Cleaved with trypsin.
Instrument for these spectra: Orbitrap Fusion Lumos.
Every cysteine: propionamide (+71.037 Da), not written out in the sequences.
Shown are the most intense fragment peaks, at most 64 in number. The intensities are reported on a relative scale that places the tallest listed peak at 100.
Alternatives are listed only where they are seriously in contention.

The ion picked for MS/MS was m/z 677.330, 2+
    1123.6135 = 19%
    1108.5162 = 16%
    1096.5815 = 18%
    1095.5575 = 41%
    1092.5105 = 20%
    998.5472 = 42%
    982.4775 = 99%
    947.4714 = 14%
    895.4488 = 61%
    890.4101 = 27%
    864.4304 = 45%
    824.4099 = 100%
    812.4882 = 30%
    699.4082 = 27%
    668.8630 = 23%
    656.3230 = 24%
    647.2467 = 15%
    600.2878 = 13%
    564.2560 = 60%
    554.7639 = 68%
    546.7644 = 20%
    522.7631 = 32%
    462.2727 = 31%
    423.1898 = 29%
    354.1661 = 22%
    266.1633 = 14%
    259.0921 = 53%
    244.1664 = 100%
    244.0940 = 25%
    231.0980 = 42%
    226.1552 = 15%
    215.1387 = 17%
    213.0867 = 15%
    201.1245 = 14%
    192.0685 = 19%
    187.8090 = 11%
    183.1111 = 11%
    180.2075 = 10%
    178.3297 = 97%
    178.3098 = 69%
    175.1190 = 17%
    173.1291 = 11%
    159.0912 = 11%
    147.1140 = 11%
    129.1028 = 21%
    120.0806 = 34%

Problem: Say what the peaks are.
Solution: 175.1190 -> y1 +R; 564.2560 -> y4 +SQC; 824.4099 -> y6 +FL; 895.4488 -> y7 +A; 982.4775 -> y8 +S; 1095.5575 -> y9 +L; 259.0921 -> b2 +EE; 354.1661 -> b3-H2O; 231.0980 -> a2; 120.0806 -> imm F

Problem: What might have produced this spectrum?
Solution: EELSAFLSQCR, 99%

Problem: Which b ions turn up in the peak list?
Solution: b2.

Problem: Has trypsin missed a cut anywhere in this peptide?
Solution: No site was missed.